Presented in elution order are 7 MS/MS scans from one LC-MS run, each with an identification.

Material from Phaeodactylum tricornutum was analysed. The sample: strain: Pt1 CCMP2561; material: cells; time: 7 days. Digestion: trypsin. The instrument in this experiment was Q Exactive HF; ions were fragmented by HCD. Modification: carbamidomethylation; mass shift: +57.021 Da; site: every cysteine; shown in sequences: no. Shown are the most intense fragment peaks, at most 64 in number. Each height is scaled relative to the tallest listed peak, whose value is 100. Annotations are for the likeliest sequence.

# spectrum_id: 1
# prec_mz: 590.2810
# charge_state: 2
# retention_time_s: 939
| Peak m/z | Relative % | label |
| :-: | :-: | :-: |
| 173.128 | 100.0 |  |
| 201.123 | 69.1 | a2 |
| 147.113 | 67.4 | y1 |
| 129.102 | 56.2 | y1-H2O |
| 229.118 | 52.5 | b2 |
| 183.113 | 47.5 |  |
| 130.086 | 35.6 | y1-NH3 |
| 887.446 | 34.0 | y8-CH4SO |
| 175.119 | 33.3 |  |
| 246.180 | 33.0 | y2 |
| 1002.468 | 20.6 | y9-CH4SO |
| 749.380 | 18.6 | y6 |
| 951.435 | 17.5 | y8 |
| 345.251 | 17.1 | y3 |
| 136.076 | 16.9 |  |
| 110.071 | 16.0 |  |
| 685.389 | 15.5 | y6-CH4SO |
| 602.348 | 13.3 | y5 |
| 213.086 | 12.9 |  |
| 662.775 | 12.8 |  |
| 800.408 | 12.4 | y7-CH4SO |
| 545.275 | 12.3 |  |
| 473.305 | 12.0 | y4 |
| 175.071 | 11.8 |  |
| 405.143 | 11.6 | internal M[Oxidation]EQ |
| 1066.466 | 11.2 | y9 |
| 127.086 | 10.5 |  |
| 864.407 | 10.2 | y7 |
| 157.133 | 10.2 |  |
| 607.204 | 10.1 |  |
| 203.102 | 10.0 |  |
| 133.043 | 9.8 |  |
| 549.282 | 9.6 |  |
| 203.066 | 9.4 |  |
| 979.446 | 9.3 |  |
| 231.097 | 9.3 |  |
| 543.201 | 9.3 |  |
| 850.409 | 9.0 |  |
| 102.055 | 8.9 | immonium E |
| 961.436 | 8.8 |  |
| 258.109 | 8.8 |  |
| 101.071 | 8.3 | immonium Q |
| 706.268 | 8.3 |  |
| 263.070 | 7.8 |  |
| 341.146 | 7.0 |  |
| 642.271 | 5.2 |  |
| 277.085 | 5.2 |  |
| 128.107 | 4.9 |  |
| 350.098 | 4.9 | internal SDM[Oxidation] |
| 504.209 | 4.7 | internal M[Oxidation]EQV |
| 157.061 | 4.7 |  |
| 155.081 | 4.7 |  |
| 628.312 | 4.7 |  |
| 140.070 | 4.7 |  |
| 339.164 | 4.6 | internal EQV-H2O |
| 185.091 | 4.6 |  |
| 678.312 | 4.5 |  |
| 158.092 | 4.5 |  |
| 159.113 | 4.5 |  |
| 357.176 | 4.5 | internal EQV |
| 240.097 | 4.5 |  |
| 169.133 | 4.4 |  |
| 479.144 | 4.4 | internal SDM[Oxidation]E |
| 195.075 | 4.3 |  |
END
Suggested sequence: LDSDM[Oxidation]EQVVK, 99%

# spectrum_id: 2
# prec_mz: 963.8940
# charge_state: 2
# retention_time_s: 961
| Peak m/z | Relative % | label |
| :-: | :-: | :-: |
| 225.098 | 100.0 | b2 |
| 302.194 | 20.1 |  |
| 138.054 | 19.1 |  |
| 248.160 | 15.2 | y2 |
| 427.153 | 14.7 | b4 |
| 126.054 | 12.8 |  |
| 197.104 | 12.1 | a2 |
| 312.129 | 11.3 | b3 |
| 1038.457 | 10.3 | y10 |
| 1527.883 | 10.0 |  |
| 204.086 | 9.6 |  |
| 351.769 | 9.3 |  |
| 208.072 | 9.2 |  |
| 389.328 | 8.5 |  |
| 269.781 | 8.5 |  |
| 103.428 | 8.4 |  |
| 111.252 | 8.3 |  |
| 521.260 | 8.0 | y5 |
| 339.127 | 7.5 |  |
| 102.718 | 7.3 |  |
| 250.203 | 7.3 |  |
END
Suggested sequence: SHSDFAEDTATEDSDATK, 90%

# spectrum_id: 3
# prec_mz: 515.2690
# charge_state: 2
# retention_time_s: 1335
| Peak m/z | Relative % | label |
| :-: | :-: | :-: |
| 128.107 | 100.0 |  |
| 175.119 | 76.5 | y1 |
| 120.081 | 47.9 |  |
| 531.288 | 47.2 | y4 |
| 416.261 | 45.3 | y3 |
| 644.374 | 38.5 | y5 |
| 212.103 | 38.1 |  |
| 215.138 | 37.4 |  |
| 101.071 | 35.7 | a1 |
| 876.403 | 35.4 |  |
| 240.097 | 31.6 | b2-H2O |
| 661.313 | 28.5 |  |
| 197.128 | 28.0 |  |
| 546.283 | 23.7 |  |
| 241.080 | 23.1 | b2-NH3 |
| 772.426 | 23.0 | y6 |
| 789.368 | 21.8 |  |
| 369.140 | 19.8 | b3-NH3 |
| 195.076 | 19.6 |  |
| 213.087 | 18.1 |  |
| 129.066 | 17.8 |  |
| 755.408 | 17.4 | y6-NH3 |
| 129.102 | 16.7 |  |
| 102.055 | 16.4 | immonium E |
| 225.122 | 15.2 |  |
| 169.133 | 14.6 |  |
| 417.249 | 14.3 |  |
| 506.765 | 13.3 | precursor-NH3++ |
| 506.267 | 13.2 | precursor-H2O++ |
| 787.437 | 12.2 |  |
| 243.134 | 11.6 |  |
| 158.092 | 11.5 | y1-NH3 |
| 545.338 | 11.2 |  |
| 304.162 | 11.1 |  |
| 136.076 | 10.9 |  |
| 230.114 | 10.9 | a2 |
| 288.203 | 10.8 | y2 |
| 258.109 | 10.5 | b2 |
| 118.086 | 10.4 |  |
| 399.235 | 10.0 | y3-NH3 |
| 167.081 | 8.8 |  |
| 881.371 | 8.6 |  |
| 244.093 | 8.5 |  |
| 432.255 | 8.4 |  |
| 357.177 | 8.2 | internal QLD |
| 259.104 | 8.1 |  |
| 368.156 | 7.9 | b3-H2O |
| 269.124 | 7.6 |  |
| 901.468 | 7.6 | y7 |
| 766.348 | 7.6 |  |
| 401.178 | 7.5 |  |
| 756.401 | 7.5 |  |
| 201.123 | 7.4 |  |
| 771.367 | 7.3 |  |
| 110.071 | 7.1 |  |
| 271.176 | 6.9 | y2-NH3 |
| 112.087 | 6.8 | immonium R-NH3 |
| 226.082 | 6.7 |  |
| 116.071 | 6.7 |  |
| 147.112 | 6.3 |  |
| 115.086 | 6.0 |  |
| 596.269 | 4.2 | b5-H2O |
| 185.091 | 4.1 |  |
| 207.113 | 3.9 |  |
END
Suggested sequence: QEQLDQLR, 99%

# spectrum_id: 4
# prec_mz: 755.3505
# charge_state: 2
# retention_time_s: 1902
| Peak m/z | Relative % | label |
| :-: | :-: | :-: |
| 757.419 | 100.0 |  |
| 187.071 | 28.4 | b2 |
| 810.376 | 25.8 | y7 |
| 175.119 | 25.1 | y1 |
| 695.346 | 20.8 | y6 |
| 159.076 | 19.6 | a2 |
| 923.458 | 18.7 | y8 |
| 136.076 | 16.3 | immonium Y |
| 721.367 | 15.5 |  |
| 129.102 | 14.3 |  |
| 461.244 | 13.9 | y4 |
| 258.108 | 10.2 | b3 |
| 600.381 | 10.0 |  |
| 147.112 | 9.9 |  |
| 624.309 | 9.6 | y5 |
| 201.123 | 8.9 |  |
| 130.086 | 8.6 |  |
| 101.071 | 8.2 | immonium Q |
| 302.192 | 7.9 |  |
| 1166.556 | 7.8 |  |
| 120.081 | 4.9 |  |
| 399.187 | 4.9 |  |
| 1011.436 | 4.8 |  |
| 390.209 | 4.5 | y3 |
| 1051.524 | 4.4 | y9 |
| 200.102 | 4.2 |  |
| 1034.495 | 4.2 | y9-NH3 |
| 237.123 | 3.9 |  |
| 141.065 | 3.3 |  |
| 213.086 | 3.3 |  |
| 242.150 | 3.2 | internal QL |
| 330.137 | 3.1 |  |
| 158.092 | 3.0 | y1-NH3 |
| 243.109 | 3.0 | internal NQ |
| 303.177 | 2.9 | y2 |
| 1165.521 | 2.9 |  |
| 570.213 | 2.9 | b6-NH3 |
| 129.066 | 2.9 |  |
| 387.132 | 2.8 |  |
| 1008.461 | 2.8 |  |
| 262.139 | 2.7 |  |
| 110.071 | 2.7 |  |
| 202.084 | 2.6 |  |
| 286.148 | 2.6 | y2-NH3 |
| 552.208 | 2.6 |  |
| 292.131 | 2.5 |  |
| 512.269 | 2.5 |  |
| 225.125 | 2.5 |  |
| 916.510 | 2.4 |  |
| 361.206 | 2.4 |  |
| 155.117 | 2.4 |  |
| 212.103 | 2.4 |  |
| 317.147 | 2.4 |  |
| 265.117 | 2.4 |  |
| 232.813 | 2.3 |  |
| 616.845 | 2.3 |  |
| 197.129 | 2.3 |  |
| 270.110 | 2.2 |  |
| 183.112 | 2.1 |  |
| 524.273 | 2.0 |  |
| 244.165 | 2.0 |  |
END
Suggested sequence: DAASNQLDAYASQR, 99%

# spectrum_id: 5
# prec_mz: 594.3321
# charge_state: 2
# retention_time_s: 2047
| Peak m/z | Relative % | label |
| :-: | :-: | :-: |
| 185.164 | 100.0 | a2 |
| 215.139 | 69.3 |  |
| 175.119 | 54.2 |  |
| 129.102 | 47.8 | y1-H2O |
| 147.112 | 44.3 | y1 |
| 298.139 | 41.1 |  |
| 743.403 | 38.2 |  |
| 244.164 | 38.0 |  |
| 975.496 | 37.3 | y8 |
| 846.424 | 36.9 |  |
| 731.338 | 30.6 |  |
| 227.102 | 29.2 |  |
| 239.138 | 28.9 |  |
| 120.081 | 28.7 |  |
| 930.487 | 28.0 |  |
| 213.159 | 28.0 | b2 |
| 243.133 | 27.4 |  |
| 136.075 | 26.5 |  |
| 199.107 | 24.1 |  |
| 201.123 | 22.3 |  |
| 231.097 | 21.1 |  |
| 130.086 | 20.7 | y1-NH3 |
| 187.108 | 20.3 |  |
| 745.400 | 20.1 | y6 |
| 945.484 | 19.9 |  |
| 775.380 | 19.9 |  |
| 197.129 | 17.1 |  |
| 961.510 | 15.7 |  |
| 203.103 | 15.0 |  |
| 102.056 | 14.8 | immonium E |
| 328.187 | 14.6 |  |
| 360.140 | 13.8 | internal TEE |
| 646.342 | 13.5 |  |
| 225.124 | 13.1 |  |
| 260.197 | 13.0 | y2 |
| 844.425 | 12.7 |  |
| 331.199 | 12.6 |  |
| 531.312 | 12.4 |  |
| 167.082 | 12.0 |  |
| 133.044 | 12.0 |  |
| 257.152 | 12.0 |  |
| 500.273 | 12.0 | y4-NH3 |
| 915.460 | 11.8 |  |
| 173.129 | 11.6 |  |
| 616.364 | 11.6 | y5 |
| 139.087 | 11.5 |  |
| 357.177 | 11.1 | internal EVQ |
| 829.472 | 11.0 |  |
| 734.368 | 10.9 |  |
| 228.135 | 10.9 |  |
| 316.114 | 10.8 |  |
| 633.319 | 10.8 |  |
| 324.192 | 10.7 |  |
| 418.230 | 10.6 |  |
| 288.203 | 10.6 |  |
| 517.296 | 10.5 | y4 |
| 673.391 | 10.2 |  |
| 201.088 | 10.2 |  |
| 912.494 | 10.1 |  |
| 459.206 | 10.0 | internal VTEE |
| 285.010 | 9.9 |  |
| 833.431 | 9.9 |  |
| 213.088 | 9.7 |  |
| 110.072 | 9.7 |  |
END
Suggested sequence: IVTEEVQELK, 99%

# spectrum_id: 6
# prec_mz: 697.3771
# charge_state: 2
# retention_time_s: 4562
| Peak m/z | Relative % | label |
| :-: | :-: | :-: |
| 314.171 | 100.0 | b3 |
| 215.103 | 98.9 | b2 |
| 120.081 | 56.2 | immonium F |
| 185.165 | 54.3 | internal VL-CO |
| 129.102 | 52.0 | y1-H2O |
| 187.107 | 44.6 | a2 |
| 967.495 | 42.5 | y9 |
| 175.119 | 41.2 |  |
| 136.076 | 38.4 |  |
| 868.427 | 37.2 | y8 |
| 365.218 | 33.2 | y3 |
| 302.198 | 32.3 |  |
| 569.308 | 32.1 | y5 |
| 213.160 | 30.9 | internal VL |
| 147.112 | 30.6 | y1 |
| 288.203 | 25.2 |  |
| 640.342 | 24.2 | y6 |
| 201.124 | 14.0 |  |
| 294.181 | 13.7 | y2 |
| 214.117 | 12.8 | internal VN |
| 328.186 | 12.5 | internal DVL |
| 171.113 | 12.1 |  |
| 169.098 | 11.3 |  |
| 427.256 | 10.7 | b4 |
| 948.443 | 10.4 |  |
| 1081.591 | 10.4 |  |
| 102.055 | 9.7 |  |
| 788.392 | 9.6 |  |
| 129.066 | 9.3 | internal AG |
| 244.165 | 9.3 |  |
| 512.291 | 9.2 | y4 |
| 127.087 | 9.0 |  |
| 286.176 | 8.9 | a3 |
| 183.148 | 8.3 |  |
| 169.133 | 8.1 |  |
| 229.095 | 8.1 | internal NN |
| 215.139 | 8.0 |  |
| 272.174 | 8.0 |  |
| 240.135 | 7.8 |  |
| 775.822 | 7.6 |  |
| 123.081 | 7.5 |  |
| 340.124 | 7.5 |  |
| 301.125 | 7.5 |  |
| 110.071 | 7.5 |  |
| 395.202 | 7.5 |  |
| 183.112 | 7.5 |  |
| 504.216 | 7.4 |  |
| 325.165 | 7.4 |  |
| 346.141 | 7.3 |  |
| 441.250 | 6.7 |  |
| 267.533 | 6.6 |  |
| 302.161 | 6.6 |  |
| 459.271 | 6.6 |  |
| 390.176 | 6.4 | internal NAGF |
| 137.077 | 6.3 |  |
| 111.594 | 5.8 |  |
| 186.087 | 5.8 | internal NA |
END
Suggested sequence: VDVLVNNAGFAFK, 99%

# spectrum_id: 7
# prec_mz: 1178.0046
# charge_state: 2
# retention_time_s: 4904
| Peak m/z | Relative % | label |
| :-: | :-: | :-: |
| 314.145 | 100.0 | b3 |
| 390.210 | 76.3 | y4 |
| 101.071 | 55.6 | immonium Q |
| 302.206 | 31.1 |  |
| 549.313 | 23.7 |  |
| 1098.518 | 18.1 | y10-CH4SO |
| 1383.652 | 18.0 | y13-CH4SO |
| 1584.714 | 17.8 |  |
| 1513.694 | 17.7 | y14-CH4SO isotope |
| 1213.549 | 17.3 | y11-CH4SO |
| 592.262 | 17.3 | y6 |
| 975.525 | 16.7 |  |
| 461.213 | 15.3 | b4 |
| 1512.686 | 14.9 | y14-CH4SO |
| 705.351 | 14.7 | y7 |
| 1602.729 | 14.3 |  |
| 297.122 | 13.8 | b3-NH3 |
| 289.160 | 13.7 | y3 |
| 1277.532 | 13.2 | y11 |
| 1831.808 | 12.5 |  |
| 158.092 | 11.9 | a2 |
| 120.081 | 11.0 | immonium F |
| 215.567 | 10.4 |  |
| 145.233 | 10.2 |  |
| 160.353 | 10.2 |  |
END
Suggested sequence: NAQFCSAEGLDFYM[Oxidation]LSDTGGR, 90%